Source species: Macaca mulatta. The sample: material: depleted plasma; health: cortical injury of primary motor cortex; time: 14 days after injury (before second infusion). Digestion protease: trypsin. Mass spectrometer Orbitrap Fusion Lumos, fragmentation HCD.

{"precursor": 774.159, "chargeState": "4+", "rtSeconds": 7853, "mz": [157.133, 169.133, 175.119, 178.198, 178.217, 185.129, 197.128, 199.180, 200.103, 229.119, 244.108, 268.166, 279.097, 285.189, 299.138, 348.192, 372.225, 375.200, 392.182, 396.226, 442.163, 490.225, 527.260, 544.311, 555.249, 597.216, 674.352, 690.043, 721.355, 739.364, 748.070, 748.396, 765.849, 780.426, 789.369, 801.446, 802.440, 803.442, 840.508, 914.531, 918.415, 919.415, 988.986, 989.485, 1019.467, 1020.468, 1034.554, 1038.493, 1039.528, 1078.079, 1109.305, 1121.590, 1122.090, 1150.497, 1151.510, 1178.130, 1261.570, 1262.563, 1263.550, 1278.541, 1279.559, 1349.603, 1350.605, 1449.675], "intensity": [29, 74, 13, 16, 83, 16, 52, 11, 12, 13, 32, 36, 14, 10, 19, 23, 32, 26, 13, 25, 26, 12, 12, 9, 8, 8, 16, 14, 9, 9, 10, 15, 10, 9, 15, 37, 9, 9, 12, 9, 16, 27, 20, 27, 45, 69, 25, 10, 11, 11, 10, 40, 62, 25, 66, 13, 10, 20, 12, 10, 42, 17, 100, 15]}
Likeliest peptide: ALYYDLISSPDIHGTYKELLGTVTAPQK, high
Modified residues: none; Theoretical neutral mass: 3092.6070 Da; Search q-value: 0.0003; Observed mass: 3092.607 Da
Fragment assignments: y(3) +PQK 372.225, y(5) +TA 544.311, y(8) +GTV 801.446, y(9) +L 914.531, y(15)²⁺ 803.442, y(19)²⁺ 1034.554, y(19)³⁺ 690.043, y(20)²⁺ +S 1078.079, y(21)²⁺ +S 1121.590, y(21)³⁺ 748.070, y(22)²⁺ +I 1178.130, b(2) +AL 185.129, b(3) +Y 348.192, b(6) +YDL 739.364, b(6)-H2O 721.355, a(2) 157.133, y(21)²⁺ 13C 1122.090